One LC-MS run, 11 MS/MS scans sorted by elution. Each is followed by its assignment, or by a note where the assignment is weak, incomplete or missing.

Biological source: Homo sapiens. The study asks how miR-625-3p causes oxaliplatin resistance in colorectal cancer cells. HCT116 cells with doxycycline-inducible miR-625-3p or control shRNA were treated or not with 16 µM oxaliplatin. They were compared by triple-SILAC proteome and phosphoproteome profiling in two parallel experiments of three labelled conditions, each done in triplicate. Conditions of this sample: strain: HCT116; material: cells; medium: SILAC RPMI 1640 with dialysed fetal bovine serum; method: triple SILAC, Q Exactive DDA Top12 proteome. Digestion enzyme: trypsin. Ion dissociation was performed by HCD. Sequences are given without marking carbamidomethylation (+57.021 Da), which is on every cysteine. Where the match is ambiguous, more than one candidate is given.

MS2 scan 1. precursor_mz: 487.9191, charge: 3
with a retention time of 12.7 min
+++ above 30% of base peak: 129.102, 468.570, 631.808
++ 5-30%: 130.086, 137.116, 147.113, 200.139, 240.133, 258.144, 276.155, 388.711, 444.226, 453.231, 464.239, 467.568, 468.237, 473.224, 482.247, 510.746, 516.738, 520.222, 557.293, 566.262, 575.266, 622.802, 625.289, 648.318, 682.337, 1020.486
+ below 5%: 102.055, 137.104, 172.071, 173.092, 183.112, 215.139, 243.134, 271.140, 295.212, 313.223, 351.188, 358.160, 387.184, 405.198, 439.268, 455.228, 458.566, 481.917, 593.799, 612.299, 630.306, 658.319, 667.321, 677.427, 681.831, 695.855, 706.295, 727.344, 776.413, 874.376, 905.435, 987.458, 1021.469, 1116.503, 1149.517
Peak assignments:
y1	147.113
y2	276.155
y3	405.198
y4	520.222
y5	648.318
y6	776.413
y6++	388.711
y7++	453.231
y8	1020.486
y8++	510.746
y9	1149.517
y9++	575.266
y10++	631.808
y11++	695.855
y11+++	464.239
b2	200.139
b3	313.223
b5	557.293
b10++	593.799
b11++	658.319
y1-H2O	129.102
y1-NH3	130.086
y2-H2O	258.144
y3-H2O	387.184
y5-H2O	630.306
y7-H2O++	444.226
y9-H2O++	566.262
y10-H2O++	622.802
b2-NH3	183.112
b3-H2O	295.212
prec-H2O+++	481.917
prec-NH3+++	482.247
IE-CO internal	215.139
IE internal	243.134
IED internal	358.160
imm(E)	102.055
Match: AKIEDEKKDEEK
Posterior probability: 0.99

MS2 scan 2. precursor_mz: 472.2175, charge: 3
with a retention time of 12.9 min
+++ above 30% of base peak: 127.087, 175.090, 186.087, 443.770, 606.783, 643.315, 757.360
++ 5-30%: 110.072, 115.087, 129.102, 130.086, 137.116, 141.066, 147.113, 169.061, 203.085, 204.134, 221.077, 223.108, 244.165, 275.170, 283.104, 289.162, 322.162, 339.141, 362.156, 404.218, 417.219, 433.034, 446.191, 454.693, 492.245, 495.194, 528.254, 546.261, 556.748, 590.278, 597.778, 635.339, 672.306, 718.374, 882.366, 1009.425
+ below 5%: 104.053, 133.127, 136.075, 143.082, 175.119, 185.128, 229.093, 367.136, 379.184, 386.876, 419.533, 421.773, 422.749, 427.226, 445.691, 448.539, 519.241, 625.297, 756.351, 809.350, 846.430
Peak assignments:
y1	147.113
y2	204.134
y3	275.170
y4	404.218
y5	519.241
y6	590.278
y7	718.374
y8	846.430
y9++	492.245
y12++	606.783
y13++	672.306
y13+++	448.539
b2	203.085
y1-H2O	129.102
y1-NH3	130.086
y12-H2O++	597.778
a2	175.090
GGDH internal	367.136
imm(M)	104.053
imm(H)	110.072
Match: AMGGDHQKADEAGK
Posterior probability: 0.99

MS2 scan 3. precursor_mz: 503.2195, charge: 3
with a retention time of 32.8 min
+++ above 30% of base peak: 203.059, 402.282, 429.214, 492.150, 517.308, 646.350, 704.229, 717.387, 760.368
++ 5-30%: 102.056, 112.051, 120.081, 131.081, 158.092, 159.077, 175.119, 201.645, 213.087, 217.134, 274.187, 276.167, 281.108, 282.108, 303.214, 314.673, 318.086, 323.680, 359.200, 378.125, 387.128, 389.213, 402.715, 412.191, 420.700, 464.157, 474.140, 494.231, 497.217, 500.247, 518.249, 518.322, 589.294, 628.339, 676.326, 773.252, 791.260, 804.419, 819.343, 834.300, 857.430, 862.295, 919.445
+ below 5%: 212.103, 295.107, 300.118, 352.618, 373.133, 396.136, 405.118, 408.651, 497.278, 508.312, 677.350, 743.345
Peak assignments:
y2	303.214
y3	402.282
y3++	201.645
y4	517.308
y5	646.350
y5++	323.680
y6	717.387
y6++	359.200
y7	804.419
y7++	402.715
y8	919.445
b6	704.229
b7	791.260
b8	862.295
y5-H2O	628.339
y5-H2O++	314.673
y9-NH3++	500.247
b7-H2O	773.252
prec-H2O+++	497.217
SA-CO internal	131.081
SA internal	159.077
PD internal	213.087
SPD-H2O internal	282.108
SPD internal	300.118
imm(E)	102.056
Match: (+42.01)-CDSSPDSAEDVRK
Posterior probability: 0.90

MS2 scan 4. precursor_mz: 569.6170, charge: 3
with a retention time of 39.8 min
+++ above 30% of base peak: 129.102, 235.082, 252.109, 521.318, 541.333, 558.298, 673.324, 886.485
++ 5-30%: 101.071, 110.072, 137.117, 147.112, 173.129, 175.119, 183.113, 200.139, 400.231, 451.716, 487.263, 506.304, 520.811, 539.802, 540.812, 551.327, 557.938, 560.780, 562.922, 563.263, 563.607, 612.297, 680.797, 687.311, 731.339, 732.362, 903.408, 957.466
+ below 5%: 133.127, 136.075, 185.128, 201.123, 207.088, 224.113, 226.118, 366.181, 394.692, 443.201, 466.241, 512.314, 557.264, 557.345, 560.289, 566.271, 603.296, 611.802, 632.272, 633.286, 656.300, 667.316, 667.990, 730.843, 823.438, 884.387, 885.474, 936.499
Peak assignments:
y1	175.119
y4	400.231
y5	487.263
y6	558.298
y7	673.324
y10	957.466
y12++	611.802
b14++	730.843
y7-NH3	656.300
y13-NH3++	667.316
y14-NH3++	731.339
b4-H2O	466.241
b5-H2O	603.296
b6-H2O++	366.181
b7-H2O++	394.692
b8-NH3	903.408
b8-H2O++	451.716
b10-NH3++	566.271
a1	101.071
a2	200.139
prec-NH3+++	563.607
GPA internal	226.118
imm(H)	110.072
Match: QVQQHQGNLDASGPAR with an M+1 precursor
Posterior probability: 0.90

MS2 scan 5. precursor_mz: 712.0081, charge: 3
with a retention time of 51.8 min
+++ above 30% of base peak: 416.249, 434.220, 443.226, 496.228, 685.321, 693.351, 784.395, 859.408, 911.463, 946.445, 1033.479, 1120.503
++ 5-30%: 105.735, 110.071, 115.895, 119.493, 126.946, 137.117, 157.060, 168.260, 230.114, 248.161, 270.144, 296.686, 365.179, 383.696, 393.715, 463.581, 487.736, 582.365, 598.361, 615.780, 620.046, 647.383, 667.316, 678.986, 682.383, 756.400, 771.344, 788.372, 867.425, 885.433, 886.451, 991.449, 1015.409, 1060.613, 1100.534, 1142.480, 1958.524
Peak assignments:
y2	248.161
y4	416.249
y7	788.372
y8	859.408
y9	946.445
y10	1033.479
y11	1120.503
b6	685.321
b7	784.395
b8	885.433
b8++	443.226
b10	1100.534
y7-NH3	771.344
y12-H2O++	615.780
b6-H2O	667.316
b7-H2O++	383.696
b8-H2O	867.425
b8-H2O++	434.220
a7	756.400
TQ internal	230.114
PAT internal	270.144
Match: RNPETSVTQSSSAQDEPATK with an M+1 precursor
Posterior probability: 0.90

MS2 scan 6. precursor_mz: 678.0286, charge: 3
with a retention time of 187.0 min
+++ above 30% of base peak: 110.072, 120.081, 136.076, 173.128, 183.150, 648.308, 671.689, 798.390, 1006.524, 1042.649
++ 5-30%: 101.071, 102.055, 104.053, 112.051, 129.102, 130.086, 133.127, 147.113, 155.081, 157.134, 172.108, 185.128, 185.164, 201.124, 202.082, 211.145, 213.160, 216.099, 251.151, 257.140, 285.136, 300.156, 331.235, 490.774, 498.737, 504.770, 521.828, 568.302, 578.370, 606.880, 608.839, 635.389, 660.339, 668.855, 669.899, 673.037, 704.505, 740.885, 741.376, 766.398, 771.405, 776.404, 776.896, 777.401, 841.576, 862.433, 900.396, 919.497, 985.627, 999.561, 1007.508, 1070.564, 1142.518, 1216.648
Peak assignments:
y1	147.113
y3	331.235
y9	919.497
y10	1006.524
y12	1216.648
y12++	608.839
y1-H2O	129.102
y1-NH3	130.086
y13-NH3++	668.855
b6-H2O	660.339
b7-NH3	798.390
b9-NH3++	504.770
b14-H2O++	740.885
b14-NH3++	741.376
b15-H2O++	776.404
b15-NH3++	776.896
a1	101.071
a2	172.108
prec-H2O+++	671.689
GLE internal	300.156
imm(E)	102.055
imm(M)	104.053
imm(H)	110.072
b15-NH3++ iso1	777.401
Match: QALHEVHPISSGLEAMALK with an M+1 precursor
Posterior probability: 0.90

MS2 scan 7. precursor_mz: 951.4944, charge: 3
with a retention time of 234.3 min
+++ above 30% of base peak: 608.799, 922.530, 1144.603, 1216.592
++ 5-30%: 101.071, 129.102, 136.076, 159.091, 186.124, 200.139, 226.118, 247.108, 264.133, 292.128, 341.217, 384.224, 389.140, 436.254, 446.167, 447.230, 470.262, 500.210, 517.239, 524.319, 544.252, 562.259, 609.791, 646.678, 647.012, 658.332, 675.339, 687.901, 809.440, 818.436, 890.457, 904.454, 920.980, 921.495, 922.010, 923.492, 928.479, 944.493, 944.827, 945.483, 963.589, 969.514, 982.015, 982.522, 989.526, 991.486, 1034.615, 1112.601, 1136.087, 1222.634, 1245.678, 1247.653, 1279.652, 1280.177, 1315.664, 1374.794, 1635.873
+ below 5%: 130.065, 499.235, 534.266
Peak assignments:
y5	447.230
y7	675.339
y9	904.454
y10	991.486
y12	1216.592
y12++	608.799
y13	1315.664
y13++	658.332
b6	524.319
b13	1245.678
b16	1635.873
b16++	818.436
b16-H2O++	809.440
a2	101.071
prec-NH3+++	945.483
GK internal	186.124
PQ internal	226.118
YQ-CO internal	264.133
YQ internal	292.128
PGLPA internal	436.254
imm(Y)	136.076
Match: AGKPGLPAPDELVYQVPQSTQEVSGAGR with an M+1 precursor
Posterior probability: 0.90

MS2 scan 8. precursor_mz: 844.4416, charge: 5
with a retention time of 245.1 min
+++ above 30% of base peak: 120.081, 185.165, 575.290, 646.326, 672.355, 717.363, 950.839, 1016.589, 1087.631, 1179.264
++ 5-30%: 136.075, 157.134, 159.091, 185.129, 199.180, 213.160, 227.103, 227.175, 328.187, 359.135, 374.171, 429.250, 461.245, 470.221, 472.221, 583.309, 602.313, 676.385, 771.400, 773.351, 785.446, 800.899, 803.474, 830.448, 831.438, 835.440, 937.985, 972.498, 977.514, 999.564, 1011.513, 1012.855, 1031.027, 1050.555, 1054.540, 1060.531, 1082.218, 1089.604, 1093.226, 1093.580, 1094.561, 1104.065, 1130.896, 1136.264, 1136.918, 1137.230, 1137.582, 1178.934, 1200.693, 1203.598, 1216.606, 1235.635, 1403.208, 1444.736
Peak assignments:
y4	461.245
y5	575.290
y6	646.326
y7	717.363
y8	830.448
y9	977.514
y11	1203.598
y11++	602.313
y25+++	950.839
y26+++	1012.855
y27+++	1050.555
y28+++	1093.226
y29+++	1136.264
y30+++	1178.934
y32+++	1235.635
b2	213.160
b3	328.187
a2	185.165
AL-CO internal	157.134
AL internal	185.129
PE internal	227.103
DWG internal	359.135
PEF internal	374.171
LDWG internal	472.221
imm(F)	120.081
imm(Y)	136.075
imm(W)	159.091
y30+++ iso1	1179.264
Match: VLDWGLQEQLWPHMEALRPRPSVYIPEFIAANQSAR
Posterior probability: 0.90

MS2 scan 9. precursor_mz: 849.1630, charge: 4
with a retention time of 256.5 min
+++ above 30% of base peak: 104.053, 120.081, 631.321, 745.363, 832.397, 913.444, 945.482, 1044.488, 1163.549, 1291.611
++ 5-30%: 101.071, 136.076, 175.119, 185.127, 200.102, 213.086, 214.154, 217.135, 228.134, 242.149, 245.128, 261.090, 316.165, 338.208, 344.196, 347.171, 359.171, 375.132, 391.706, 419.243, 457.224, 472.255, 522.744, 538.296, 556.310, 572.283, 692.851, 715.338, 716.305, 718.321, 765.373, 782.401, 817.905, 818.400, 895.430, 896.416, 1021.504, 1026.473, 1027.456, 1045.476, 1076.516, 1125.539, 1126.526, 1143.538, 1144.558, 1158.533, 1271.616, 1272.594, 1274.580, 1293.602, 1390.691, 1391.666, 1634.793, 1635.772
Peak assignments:
y1	175.119
y3	419.243
y5	631.321
y5++	316.165
y6	745.363
y7	832.397
y8	945.482
y9	1076.516
y10	1163.549
y11	1291.611
y12	1390.691
y14	1634.793
y14++	817.905
y19++	1125.539
b2	242.149
b5	556.310
b7	782.401
b8	913.444
b9	1044.488
b11	1271.616
y11-NH3	1274.580
b3-NH3	338.208
b5-H2O	538.296
b7-NH3	765.373
b8-H2O	895.430
b8-NH3	896.416
b9-H2O	1026.473
b9-NH3	1027.456
b10-NH3	1126.526
a1	101.071
a2	214.154
PD internal	213.086
PF-CO internal	217.135
VQ internal	228.134
PF internal	245.128
EM internal	261.090
PFV internal	344.196
MVQ internal	359.171
MEN internal	375.132
MVQI internal	472.255
PEMMVQ internal	716.305
imm(M)	104.053
imm(F)	120.081
y14++ iso1	818.400
Match: QLLSNPEMMVQIMENPFVQSMLSNPDLMR with an M+1 precursor
Posterior probability: 0.90

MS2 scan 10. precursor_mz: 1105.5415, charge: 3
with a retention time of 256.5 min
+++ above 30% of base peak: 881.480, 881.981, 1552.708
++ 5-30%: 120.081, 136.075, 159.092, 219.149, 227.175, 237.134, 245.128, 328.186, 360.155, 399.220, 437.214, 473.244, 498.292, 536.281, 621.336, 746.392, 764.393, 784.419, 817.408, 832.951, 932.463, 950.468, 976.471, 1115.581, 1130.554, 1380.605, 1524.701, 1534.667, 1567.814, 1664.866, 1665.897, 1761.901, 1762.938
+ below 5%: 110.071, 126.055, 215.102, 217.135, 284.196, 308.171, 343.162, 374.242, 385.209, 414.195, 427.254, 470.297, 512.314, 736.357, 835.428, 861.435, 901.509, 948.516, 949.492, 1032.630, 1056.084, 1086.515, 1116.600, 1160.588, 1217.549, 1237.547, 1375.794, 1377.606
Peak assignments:
y7	901.509
y14	1665.897
y15	1762.938
y15++	881.981
b4	437.214
b5	536.281
b7	764.393
b8	950.468
b14	1552.708
y4-NH3	470.297
b7-H2O	746.392
b8-H2O	932.463
GIH internal	308.171
VLD internal	328.186
PFD internal	360.155
imm(H)	110.071
imm(F)	120.081
imm(W)	159.092
Match: EGIHVLDWPFDDGAPPPN(+0.98)QIVDDWLNLLK
Posterior probability: 0.25
Not ruled out: EGIHVLDWPFDDGAPPPNQIVDDWLNLLK with an M+1 precursor, 0.25; EGIHVLDWPFDDGAPPPNQIVDDWLN(+0.98)LLK, 0.20; EGIHVLDWPFDDGAPPPNQ(+0.98)IVDDWLNLLK, 0.15

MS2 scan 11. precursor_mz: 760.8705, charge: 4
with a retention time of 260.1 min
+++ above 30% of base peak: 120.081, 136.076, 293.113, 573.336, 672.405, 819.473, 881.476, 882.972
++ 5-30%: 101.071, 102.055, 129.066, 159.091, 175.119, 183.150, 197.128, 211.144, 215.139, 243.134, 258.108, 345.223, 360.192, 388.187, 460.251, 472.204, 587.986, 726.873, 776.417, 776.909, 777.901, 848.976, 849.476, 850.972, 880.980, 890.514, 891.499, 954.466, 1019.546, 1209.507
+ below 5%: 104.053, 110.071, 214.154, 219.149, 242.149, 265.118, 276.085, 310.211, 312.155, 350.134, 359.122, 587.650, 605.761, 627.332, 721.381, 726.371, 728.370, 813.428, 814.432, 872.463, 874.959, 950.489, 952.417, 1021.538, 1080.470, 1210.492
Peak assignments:
y1	175.119
y3	345.223
y4	460.251
y5	573.336
y6	672.405
y7	819.473
y8	890.514
y9	1019.546
b2	243.134
b8	952.417
b9	1080.470
b10	1209.507
b3-H2O	312.155
a1	102.055
a2	215.139
IGA internal	242.149
SFD internal	350.134
GADD internal	359.122
imm(Q)	101.071
imm(M)	104.053
imm(F)	120.081
Match: EISFDTMQQELQIGADDVEAFVIDAVR with an M+1 precursor
Posterior probability: 0.90